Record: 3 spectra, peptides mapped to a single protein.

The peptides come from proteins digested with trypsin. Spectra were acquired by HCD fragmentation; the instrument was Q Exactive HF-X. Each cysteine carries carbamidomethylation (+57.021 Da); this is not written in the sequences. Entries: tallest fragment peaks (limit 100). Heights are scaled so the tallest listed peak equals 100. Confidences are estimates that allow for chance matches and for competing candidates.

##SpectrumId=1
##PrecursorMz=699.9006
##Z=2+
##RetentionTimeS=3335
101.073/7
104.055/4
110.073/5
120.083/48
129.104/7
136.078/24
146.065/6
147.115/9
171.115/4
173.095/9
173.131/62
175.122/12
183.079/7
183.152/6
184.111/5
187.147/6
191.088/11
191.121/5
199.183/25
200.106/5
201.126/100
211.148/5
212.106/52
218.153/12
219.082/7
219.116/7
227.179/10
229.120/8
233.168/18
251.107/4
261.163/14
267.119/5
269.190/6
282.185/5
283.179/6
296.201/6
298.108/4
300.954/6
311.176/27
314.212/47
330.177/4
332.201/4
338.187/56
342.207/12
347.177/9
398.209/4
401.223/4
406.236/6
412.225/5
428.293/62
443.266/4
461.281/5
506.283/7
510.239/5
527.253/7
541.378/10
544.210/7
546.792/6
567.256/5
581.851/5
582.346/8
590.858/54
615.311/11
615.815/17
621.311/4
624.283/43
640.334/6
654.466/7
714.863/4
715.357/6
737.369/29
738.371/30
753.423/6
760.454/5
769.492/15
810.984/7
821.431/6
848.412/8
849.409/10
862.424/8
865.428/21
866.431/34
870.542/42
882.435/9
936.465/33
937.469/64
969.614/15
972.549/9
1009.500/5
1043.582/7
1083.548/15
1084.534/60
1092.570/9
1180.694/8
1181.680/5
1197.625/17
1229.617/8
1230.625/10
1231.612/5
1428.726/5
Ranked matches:
* MSPNVTDIIPIAK (99%)
Identified fragments: 104.055 is Imm-M; 129.104 is y1-H2O; 147.115 is y1; 191.088 is a2; 201.126 is y2-NH3; 218.153 is y2; 219.082 is b2; 282.185 is int(PIA); 311.176 is int(PNV); 314.212 is y3-NH3; 342.207 is int(DII); 398.209 is int(SPNV); 412.225 is int(PNVT); 428.293 is y4; 527.253 is int(PNVTD); 541.378 is y5; 581.851 is y11-H2O(2+); 582.346 is y11-NH3(2+); 590.858 is y11(2+); 654.466 is y6; 769.492 is y7; 870.542 is y8; 969.614 is y9
Looks chimeric with: SLLFAQLGNDYR, 2+, precursor 698.88. Ions: 175.122 is y1; 338.187 is y2; 461.281 is b4; 567.256 is y4; 624.283 is y5; 737.369 is y6; 865.428 is y7; 936.465 is y8

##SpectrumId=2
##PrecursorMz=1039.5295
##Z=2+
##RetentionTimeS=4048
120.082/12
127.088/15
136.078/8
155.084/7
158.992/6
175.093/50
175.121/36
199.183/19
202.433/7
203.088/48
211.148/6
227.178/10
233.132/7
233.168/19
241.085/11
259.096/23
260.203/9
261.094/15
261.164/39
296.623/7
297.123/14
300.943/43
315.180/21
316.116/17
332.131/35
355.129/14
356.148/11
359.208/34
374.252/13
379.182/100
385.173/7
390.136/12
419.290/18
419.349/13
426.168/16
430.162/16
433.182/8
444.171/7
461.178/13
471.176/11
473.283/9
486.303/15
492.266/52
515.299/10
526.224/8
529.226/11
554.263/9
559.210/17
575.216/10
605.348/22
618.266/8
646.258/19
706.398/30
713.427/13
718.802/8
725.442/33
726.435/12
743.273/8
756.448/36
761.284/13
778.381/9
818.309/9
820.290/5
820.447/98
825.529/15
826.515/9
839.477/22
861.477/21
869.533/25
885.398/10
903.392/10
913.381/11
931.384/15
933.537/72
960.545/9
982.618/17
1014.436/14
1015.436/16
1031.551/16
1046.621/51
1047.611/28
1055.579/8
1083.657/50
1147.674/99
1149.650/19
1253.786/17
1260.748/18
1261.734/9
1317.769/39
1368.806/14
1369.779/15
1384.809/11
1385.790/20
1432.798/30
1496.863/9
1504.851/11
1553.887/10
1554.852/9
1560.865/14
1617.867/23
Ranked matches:
* AMEEGGADGLTLINTLLGM[Oxidation]R (99%)
Identified fragments: 175.093 is a2; 175.121 is y1; 199.183 is int(LI-CO); 203.088 is b2; 227.178 is int(LI); 241.085 is int(EE-H2O); 259.096 is int(EE); 261.094 is int(ME); 315.180 is y3-CH4SO; 316.116 is int(EEG); 332.131 is b3; 379.182 is y3; 390.136 is int(MEE); 433.182 is a4; 461.178 is b4; 492.266 is y4; 575.216 is b6; 605.348 is y5; 618.266 is a7; 646.258 is b7; 706.398 is y6; 743.273 is b8-H2O; 756.448 is y7-CH4SO; 761.284 is b8; 818.309 is b9; 820.447 is y7; 869.533 is y8-CH4SO; 903.392 is a10; 913.381 is b10-H2O; 931.384 is b10; 933.537 is y8; 982.618 is y9-CH4SO; 1014.436 is b11-H2O; 1015.436 is b11-H2O isotope; 1046.621 is y9; 1147.674 is y10; 1260.748 is y11; 1317.769 is y12; 1368.806 is y13-CH4SO; 1432.798 is y13; 1496.863 is y15-CH4SO; 1553.887 is y16-CH4SO; 1560.865 is y15; 1617.867 is y16

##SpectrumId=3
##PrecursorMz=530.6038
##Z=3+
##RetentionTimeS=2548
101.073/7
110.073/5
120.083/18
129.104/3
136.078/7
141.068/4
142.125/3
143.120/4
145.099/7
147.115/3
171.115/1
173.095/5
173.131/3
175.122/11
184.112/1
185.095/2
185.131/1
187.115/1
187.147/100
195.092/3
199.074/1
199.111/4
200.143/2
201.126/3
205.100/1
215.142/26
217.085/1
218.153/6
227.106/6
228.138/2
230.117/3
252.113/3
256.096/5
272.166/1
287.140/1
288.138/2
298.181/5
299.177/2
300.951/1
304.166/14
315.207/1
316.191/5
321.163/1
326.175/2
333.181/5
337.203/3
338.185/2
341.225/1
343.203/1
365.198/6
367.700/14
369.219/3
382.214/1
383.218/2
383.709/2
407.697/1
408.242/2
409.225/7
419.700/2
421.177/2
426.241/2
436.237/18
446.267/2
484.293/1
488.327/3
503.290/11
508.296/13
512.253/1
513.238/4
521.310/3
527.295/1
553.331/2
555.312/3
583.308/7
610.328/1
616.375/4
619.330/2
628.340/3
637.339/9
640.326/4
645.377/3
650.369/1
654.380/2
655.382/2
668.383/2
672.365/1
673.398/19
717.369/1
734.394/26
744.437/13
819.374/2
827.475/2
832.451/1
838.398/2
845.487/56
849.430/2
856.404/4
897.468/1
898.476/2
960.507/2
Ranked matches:
* HGGIAFGTDPEVAYR (99%)
Identified fragments: 110.073 is Imm-H; 120.083 is Imm-F; 136.078 is Imm-Y; 175.122 is y1; 195.092 is b2; 228.138 is int(GGI); 252.113 is b3; 299.177 is int(GGIA); 321.163 is y2-NH3; 326.175 is int(PEV); 337.203 is a4; 338.185 is y2; 365.198 is b4; 367.700 is y6(2+); 408.242 is a5; 409.225 is y3; 419.700 is b9-H2O(2+); 421.177 is int(FGTD); 436.237 is b5; 508.296 is y4; 555.312 is a6; 583.308 is b6; 619.330 is y5-H2O; 637.339 is y5; 640.326 is b7; 717.369 is y6-NH3; 734.394 is y6; 838.398 is b9-H2O; 849.430 is y7; 856.404 is b9
Looks chimeric with: TITAGIGLDAK, 2+, precursor 530.31. Ions: 147.115 is y1; 215.142 is b2; 218.153 is y2; 316.191 is b3; 333.181 is y3; 446.267 is y4; 503.290 is y5; 616.375 is y6; 673.398 is y7; 744.437 is y8; 845.487 is y9

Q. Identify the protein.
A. Dihydroorotate dehydrogenase (pyrD, A0A1D2LED0, Brochothrix thermosphacta).

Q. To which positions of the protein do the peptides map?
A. HGGIAFGTDPEVAYR (136-150), MSPNVTDIIPIAK (167-179), AMEEGGADGLTLINTLLGMR (180-199).

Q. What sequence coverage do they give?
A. 48 of 308 residues, which is 16%.